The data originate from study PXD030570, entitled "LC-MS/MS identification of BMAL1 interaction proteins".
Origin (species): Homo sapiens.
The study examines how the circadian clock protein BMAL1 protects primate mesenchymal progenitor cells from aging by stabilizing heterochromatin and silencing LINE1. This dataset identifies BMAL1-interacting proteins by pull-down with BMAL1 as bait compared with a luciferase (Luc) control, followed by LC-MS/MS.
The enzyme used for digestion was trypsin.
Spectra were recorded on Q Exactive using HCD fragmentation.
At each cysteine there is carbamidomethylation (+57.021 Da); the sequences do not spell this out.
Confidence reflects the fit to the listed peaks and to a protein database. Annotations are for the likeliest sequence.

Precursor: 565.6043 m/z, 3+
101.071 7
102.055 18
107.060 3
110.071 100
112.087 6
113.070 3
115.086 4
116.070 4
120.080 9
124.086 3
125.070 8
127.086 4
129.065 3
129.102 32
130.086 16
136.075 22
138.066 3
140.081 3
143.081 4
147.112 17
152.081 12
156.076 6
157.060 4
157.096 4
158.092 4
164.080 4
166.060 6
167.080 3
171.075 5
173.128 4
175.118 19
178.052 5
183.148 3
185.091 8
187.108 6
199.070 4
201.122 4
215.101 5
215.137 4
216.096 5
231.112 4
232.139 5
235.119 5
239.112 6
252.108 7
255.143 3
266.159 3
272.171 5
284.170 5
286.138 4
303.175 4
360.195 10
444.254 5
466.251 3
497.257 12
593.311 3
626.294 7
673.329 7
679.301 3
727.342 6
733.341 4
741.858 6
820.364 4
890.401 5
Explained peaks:
imm(Q)	101.071
imm(E)	102.055
imm(H)	110.071
imm(R-NH3)	112.087
imm(Y)	136.075
y1-NH3	158.092
y1	175.118
a2	185.091
y2	232.139
internal PH	235.119
y3	360.195
y4	497.257
y5	626.294
y11 2+	673.329
y6	727.342
y12-NH3 2+	733.341
y12 2+	741.858
y7	890.401
Best candidate: DPHGRLEYTEHQGR (0.99)
Modifications: none
Monoisotopic mass: 1693.7921 Da
Error: -0.6 ppm
Backbone bonds with an ion: 9 of 13
Protein: Basic helix-loop-helix ARNT-like protein 1 (BMAL1, O00327)
Species: Homo sapiens
Cleavage: one end was not made by the enzyme
Residues the ladder does not order: D1-P2, G4-E7